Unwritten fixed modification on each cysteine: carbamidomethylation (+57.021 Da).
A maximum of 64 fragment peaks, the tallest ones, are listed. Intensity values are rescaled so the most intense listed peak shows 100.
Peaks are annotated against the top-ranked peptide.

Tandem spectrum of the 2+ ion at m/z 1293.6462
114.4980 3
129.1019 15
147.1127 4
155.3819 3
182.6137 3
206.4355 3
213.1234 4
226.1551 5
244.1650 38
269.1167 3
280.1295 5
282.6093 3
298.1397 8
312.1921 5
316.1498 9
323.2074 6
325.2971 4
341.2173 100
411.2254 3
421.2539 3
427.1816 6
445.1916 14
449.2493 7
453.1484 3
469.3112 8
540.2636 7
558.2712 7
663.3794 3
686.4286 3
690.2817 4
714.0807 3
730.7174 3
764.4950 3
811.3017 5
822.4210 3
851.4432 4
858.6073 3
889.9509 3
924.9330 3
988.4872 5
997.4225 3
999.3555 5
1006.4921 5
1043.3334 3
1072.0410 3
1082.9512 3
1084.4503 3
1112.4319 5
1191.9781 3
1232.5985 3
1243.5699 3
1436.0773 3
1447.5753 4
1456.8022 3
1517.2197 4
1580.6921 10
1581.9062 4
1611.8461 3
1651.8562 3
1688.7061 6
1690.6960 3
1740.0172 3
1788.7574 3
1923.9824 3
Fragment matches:
147.11  y1
244.17  y2
341.22  y3
469.31  y4
316.15  b3
445.19  b4
558.27  b5
129.10  y1-H2O
226.16  y2-H2O
323.21  y3-H2O
1006.49  y17-NH3²⁺
298.14  b3-H2O
427.18  b4-H2O
540.26  b5-H2O
851.44  b8-H2O
312.19  int PLT
449.25  int PLTH
Leading candidate: ESVELPLTHPEYYEEMGIKPPK - 90%
Mods: none
Matched intensity: 60%
Backbone bonds with an ion: 7 of 21
Protein: 26S proteasome regulatory subunit 4 (PSMC1, P62191)
Position in protein: 199-220
Measured neutral mass: 2585.278 Da
Stretches of unproven order: E1-V3, P6-I18

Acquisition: Material from Homo sapiens was analysed. Recorded for this sample: clinical group: histologically normal; time: adult; material: CD8+ T cells; extract: basic reversed-phase peptide fractionation; method: basic reversed-phase fractionation, LTQ Orbitrap Elite; fraction: 13. The peptides result from digestion with trypsin. Fragmented using HCD.